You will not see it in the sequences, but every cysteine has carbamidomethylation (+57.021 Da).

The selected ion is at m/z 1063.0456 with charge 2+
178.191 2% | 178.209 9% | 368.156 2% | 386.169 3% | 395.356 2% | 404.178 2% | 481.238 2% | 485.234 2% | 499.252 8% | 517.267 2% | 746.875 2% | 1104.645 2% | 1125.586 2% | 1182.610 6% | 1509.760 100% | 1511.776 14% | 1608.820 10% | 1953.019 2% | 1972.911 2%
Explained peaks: y9 = 1125.586, y10 = 1182.610, y13 = 1509.760, y14 = 1608.820, b5 = 404.178, b6 = 517.267, y13-NH3²⁺ = 746.875, b5-H2O = 386.169, b6-H2O = 499.252
Candidate: GSSATIVPTEGSHIWGAIWR [fairly confident]
Mods: none
Molecular formula: C96H145N27O28
Error: +0.7 ppm
Intensity explained: 78%
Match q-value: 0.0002
Protein's organism: Trichoplusia ni
Residues whose order the peaks leave open: G1-T5, P8-E10, S12-R20

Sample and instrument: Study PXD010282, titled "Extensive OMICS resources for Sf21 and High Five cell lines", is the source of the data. The study covers Spodoptera frugiperda and Trichoplusia ni. Conditions of this sample: strain: High Five; material: cells; extract: tryptic peptides, high pH reversed-phase prefractionated; method: MaxQuant Andromeda peak list, HCD FTMS. Digestion of the proteins employed trypsin. Charge deconvolution was applied to those fragments whose charge was readable.